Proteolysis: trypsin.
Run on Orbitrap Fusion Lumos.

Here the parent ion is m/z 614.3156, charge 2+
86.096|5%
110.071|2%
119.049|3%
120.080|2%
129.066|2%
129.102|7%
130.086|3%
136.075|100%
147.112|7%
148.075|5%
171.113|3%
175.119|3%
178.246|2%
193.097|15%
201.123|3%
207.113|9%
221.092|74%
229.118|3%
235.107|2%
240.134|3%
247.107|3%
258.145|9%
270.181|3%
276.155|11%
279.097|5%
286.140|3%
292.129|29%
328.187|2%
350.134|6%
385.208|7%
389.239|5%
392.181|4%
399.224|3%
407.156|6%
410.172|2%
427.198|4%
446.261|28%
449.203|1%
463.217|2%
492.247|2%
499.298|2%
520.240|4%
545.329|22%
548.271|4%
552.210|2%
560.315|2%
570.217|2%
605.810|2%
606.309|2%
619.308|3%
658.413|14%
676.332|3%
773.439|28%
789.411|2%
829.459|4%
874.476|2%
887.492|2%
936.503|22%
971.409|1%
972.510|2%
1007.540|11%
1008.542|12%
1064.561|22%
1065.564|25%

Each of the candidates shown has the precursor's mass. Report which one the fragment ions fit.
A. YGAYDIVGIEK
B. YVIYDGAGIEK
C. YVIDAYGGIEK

It is A, YGAYDIVGIEK.

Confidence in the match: confident, 99%
Matched peaks: 86.10 immonium L/I, 129.07 GA internal, 129.10 y1-H2O, 130.09 y1-NH3, 136.08 immonium Y, 147.11 y1, 171.11 GI internal, 193.10 a2, 201.12 DI-CO internal, 207.11 AY-CO internal, 221.09 b2, 229.12 DI internal, 235.11 AY internal, 258.15 y2-H2O, 270.18 IVG internal, 276.16 y2, 279.10 YD internal, 292.13 b3, 328.19 DIV internal, 350.13 AYD internal, 385.21 DIVG internal, 389.24 y3, 392.18 YDI internal, 399.22 VGIE internal, 407.16 GAYD internal, 446.26 y4, 463.22 AYDI internal, 545.33 y5, 552.21 b5-H2O, 570.22 b5, 658.41 y6, 773.44 y7, 936.50 y8, 1007.54 y9, 1008.54 y9 13C, 1064.56 y10, 1065.56 y10 13C